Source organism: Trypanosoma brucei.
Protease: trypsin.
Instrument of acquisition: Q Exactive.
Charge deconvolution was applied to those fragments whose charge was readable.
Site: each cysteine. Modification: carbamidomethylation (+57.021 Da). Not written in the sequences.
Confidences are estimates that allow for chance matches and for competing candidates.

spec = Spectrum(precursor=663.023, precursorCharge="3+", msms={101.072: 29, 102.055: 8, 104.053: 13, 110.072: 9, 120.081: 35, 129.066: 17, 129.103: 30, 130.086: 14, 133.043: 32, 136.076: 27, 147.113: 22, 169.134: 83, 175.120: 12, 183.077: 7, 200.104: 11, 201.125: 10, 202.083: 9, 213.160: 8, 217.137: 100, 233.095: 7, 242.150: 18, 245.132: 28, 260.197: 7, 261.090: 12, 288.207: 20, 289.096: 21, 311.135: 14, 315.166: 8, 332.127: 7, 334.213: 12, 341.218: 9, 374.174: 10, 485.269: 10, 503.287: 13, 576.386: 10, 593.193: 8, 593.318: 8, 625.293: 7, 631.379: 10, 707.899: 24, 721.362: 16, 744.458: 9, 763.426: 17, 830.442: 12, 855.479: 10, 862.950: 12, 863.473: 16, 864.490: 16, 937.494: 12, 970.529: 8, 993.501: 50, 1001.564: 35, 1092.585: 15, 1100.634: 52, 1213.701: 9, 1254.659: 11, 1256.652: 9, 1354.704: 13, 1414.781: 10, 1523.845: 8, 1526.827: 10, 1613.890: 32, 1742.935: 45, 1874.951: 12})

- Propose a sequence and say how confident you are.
  IMEAQSNIVEQLKENIK
Estimated confidence: 0.99
Lower-ranked matches: -

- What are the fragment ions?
  101.072 imm(Q)
102.055 imm(E)
104.053 imm(M)
129.103 y1-H2O
130.086 y1-NH3
147.113 y1
200.104 int AQ
202.083 int SN
213.160 int IV
217.137 a2
233.095 int ME-CO
242.150 int QL
245.132 b2
260.197 y2
261.090 int ME
315.166 int SNI
332.127 int MEA
374.174 b3
485.269 y4-H2O
503.287 y4
631.379 y5
707.899 y12(2+)
744.458 y6
937.494 y16(2+)
1001.564 y8
1100.634 y9
1414.781 y12
1613.890 y14
1742.935 y15

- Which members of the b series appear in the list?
  b2 and b3.

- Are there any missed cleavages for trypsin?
  1, C-terminal to K13.

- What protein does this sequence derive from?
  ATP synthase, putative (Tb11.01.1190, Q383Y7), residues 78 to 94.

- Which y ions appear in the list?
  y1, y2, y4, y5, y6, y8, y9, y12, y14, y15 and y16.